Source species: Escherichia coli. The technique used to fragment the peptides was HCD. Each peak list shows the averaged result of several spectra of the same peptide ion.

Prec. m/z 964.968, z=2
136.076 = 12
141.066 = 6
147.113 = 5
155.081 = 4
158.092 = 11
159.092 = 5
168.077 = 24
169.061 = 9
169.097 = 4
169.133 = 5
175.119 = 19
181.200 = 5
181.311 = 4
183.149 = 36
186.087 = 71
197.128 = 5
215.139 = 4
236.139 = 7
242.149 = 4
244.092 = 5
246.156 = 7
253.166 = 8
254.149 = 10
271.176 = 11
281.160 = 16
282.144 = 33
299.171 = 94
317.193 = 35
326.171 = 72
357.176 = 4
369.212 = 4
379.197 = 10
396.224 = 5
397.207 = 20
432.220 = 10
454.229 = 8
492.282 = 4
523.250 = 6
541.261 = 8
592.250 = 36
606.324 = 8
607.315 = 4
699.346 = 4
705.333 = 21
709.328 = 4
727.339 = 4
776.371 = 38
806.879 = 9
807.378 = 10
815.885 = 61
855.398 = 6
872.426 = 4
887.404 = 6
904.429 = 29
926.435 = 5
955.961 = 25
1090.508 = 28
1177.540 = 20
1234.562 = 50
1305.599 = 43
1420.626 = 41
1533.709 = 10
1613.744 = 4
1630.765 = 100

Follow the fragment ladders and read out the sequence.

The precursor at m/z 964.968 with charge 2+ has a neutral mass of 1927.921 Da.

y ions in order from the C-terminus, measured from water plus a proton (19.018):
y1 175.119: +156.101 = R
y2 246.156: +71.037 = A
y3 317.193: +71.037 = A
y4 432.220: +115.027 = D
y 592.250: +160.030 = a gap that may be C + G (this step gives no order)
y 705.333: +113.083 = L/I
y 776.371: +71.038 = A
y 904.429: +128.058 = Q
y 1090.508: +186.079 = W
y 1177.540: +87.032 = S
y 1234.562: +57.022 = G
y 1305.599: +71.037 = A
y 1420.626: +115.027 = D
y 1533.709: +113.083 = L/I
y 1630.765: +97.056 = P
Last y ion to MH+: 298.16 = an unread stretch

b ladder from the N-terminus, baseline proton = 1.007:
b2 186.087: +185.080 = a gap that may be A + N, or G + Q (this step gives no order)
b3 299.171: +113.084 = L/I
b4 396.224: +97.053 = P

Combined: <185.080>LPLDAGSWQAL<160.030>DAAR. These steps give only the mass of each gap. Mass does not tell L from I, so L stands for either.

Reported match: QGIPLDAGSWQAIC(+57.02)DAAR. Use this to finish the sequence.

QG weighs 185.080, for the gap of 185.080.
C(+57.02) weighs 160.031, for the gap of 160.030.
Peptide mass: 1927.921 Da (calculated).

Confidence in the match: 99%
What each peak is:
ion	m/z
y1+ +R	175.119
y2+ +A	246.156
y3+ +A	317.193
y4+ +D	432.220
y5+ +C(+57.02)	592.250
y6+ +I	705.333
y7+ +A	776.371
y8+ +Q	904.429
y9+ +W	1090.508
y10+ +S	1177.540
y11+ +G	1234.562
y12+ +A	1305.599
y13+ +D	1420.626
y14+ +L	1533.709
y15+ +P	1630.765
y15++	815.885
y16++ +I	872.426
b2+ +QG	186.087
b3+ +I	299.171
b4+ +P	396.224
y8-NH3+	887.404
y15-NH3+	1613.744
y15-H2O++	806.879
y15-NH3++	807.378
b2-H2O+	168.077
b2-NH3+	169.061
b3-H2O+	281.160
b3-NH3+	282.144
b4-NH3+	379.197
b5-NH3+	492.282
b6-H2O+	606.324
a2+	158.092
a3+	271.176
precursor-H2O++	955.961
int. DAG	244.092
int. PLD	326.171
int. LDAG	357.176
int. PLDA	397.207
int. PLDAG	454.229
int. PLDAGS	541.261
immonium W	159.092